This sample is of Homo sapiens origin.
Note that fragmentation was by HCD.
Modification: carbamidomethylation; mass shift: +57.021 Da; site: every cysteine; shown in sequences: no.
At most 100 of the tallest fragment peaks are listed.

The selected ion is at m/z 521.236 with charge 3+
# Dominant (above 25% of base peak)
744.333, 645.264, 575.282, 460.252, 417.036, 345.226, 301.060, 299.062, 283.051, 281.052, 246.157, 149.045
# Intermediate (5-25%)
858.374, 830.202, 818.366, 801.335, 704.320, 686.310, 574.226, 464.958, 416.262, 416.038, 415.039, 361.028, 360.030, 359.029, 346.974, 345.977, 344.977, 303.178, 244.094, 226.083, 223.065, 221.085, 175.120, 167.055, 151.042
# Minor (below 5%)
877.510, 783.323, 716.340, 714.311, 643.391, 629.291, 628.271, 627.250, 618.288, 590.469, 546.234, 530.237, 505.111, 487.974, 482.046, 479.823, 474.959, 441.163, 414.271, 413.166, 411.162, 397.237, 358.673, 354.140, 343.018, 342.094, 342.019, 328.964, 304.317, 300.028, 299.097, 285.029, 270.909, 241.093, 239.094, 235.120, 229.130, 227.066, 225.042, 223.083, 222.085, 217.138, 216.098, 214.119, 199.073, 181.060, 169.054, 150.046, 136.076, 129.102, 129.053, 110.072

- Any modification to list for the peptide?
  Negative.

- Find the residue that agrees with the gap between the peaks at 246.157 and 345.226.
  Gap 99.069: valine (V), residue mass 99.068.

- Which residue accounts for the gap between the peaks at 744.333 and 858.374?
  That is a gap of 114.041, so it matches asparagine (N) (residue mass 114.043).

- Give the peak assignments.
  110.072: imm(H), 136.076: imm(Y), 175.120: y1, 199.073: b2-H2O, 229.130: y2-NH3, 246.157: y2, 345.226: y3, 354.140: b3, 411.162: b4, 460.252: y4, 546.234: a5, 574.226: b5, 575.282: y5, 627.250: b6-H2O, 645.264: b6, 686.310: y6-H2O, 704.320: y6, 716.340: a7, 744.333: b7, 801.335: y7-NH3, 818.366: y7, 858.374: b8

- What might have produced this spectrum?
  DTHGYAVNEDDVAR (prob. 0.99)

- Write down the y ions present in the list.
  y1, y2, y3, y4, y5, y6 and y7.

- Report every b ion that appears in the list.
  b3, b4, b5, b6, b7 and b8.

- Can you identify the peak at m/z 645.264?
  The ion observed at m/z 645.264 is b6. It represents the first 6 residues (DTHGYA), charge 1+.

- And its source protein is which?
  Probable serine carboxypeptidase CPVL (CPVL, Q9H3G5), residues 164 to 177.